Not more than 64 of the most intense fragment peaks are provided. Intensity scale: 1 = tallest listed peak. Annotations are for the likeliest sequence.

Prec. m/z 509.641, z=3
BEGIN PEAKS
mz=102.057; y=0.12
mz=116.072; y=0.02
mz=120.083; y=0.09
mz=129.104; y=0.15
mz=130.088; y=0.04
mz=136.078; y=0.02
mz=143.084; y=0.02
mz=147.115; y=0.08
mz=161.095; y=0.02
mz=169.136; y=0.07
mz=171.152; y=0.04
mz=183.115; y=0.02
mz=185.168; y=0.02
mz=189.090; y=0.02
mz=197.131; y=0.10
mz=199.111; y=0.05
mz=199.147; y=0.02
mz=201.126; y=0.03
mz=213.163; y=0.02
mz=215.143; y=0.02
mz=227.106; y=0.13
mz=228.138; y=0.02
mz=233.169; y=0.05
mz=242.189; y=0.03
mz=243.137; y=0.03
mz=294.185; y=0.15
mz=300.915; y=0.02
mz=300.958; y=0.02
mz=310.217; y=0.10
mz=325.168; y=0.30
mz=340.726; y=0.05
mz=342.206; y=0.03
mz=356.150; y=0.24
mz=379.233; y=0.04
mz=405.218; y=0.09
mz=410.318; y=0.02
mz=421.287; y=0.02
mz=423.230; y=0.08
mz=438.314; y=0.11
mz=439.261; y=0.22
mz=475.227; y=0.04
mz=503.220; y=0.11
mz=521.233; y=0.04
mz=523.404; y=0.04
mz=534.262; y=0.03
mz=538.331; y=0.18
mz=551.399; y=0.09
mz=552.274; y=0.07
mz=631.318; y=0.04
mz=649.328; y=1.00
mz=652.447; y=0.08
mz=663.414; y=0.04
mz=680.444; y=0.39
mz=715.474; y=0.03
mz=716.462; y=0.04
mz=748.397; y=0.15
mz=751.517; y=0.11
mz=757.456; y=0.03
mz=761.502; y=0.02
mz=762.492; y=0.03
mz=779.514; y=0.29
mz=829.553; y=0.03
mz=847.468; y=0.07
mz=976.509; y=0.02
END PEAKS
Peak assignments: 147.115 (y1 +K) | 294.185 (y2 +F) | 423.230 (y3 +E) | 552.274 (y4 +E) | 649.328 (y5 +P) | 325.168 (y5²⁺) | 748.397 (y6 +V) | 847.468 (y7 +V) | 976.509 (y8 +E) | 242.189 (b2 +KI) | 438.314 (b4 +PV) | 551.399 (b5 +L) | 680.444 (b6 +E) | 340.726 (b6²⁺) | 779.514 (b7 +V) | 129.104 (y1-H2O) | 130.088 (y1-NH3) | 405.218 (y3-H2O) | 534.262 (y4-H2O) | 631.318 (y5-H2O) | 421.287 (b4-NH3) | 663.414 (b6-NH3) | 761.502 (b7-H2O) | 762.492 (b7-NH3) | 410.318 (a4) | 523.404 (a5) | 652.447 (a6) | 751.517 (a7) | 169.136 (PV-CO internal) | 171.152 (VV-CO internal) | 185.168 (VL-CO internal) | 197.131 (PV internal) | 199.111 (PE-CO internal) | 199.147 (VV internal) | 213.163 (VL internal) | 215.143 (LE-CO internal) | 227.106 (PE internal) | 243.137 (LE internal) | 310.217 (IPV internal) | 342.206 (VLE internal) | 356.150 (PEE internal) | 439.261 (PVLE internal) | 503.220 (PEEF internal) | 538.331 (PVLEV internal) | 102.057 (imm(E)) | 120.083 (imm(F))
Top candidate: KIPVLEVVPEEFK (0.99)
Mods: none
Elemental formula: C73H119N15O20
Calculated mass: 1525.8756 Da
Explained intensity: 91%
Cleavages seen: 10 of 12
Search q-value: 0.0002
Protein: S9 family serine peptidase (CKN69_03205, A0A2R7ZQP2)
Protein positions: 12-24
Order not shown by the fragments: K1-I2, P3-V4

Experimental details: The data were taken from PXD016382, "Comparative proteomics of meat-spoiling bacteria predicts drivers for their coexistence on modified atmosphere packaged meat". The sample: material: bacterial cells; medium: meat simulation medium; time: exponential growth phase. Cleavage enzyme: trypsin. For these measurements the instrument was Q Exactive HF-X and fragmentation was done by HCD.